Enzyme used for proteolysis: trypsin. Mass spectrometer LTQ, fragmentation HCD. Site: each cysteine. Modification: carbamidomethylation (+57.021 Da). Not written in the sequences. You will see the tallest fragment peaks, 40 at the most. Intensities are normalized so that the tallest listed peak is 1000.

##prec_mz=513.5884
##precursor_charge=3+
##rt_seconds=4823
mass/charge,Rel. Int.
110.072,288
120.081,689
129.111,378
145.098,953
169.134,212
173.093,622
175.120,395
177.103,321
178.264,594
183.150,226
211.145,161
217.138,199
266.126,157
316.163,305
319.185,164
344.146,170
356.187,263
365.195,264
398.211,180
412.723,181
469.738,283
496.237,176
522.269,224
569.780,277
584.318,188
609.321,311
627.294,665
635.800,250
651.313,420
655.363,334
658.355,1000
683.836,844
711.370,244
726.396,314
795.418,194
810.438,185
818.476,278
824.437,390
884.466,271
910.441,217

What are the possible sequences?
* TALDDIDHPVTGER - 99%

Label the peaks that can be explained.
110.07 (immonium H) | 145.10 (a2) | 173.09 (b2) | 175.12 (y1) | 344.15 (internal LDD) | 398.21 (y7 2+) | 569.78 (y10 2+) | 627.29 (y11 2+) | 658.36 (y6) | 683.84 (y12 2+) | 795.42 (y7) | 910.44 (y8)

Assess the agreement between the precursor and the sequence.
Calc. m/z 513.5864, error +4.0 ppm.